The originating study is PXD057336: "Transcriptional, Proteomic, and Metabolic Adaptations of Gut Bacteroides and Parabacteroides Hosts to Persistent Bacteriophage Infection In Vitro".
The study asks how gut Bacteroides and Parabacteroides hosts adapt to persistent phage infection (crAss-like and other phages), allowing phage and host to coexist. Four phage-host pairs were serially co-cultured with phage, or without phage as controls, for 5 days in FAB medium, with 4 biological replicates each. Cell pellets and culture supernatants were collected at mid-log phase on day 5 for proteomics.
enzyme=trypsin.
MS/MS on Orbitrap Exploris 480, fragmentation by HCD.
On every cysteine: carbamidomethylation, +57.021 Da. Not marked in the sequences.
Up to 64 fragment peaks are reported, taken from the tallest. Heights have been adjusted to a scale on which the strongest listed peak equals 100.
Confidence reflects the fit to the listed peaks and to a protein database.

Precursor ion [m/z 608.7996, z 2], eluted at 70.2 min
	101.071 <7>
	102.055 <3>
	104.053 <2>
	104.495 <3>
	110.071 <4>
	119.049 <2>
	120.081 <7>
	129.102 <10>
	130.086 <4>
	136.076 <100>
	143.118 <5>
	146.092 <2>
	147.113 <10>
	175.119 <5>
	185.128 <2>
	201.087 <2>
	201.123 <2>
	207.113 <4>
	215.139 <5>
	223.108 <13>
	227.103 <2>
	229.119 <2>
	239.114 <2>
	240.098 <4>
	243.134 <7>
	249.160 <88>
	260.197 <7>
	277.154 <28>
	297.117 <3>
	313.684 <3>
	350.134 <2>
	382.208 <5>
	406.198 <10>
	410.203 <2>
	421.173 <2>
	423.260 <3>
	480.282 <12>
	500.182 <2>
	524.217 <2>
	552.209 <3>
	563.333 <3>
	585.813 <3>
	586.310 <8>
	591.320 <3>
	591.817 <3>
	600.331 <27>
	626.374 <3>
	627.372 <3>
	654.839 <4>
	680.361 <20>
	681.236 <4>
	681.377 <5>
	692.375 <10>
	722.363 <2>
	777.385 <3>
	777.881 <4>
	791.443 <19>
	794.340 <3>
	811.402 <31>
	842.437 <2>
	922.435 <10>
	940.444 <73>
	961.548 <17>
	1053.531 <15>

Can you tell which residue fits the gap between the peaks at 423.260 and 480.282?
Subtraction gives 57.022, which matches the residue mass of glycine (G) (57.021).

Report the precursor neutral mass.
1215.585 Da, i.e. (m/z − 1.00728) × 2.

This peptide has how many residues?
The peptide has 10 residues.

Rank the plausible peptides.
#1 YLEMAEGYIK	0.99

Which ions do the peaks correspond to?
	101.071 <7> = none
	102.055 <3> = immonium E
	104.053 <2> = immonium M
	104.495 <3> = none
	110.071 <4> = none
	119.049 <2> = none
	120.081 <7> = none
	129.102 <10> = y1-H2O
	130.086 <4> = y1-NH3
	136.076 <100> = immonium Y
	143.118 <5> = none
	146.092 <2> = none
	147.113 <10> = y1
	175.119 <5> = none
	185.128 <2> = none
	201.087 <2> = internal AE
	201.123 <2> = none
	207.113 <4> = none
	215.139 <5> = internal LE-CO
	223.108 <13> = none
	227.103 <2> = none
	229.119 <2> = none
	239.114 <2> = none
	240.098 <4> = none
	243.134 <7> = internal LE
	249.160 <88> = a2
	260.197 <7> = y2
	277.154 <28> = b2
	297.117 <3> = none
	313.684 <3> = none
	350.134 <2> = internal EGY
	382.208 <5> = none
	406.198 <10> = b3
	410.203 <2> = none
	421.173 <2> = internal AEGY
	423.260 <3> = y3
	480.282 <12> = y4
	500.182 <2> = none
	524.217 <2> = none
	552.209 <3> = none
	563.333 <3> = none
	585.813 <3> = none
	586.310 <8> = none
	591.320 <3> = y5-H2O
	591.817 <3> = none
	600.331 <27> = none
	626.374 <3> = none
	627.372 <3> = none
	654.839 <4> = none
	680.361 <20> = y6
	681.236 <4> = none
	681.377 <5> = none
	692.375 <10> = none
	722.363 <2> = none
	777.385 <3> = none
	777.881 <4> = none
	791.443 <19> = none
	794.340 <3> = b7
	811.402 <31> = y7
	842.437 <2> = none
	922.435 <10> = y8-H2O
	940.444 <73> = y8
	961.548 <17> = none
	1053.531 <15> = y9
Likely also present: QQGIVEQFIR, charge 2, m/z 609.34; its peaks: y1 175.12, y4 563.33, y5 692.38, y6 791.44, y8 961.55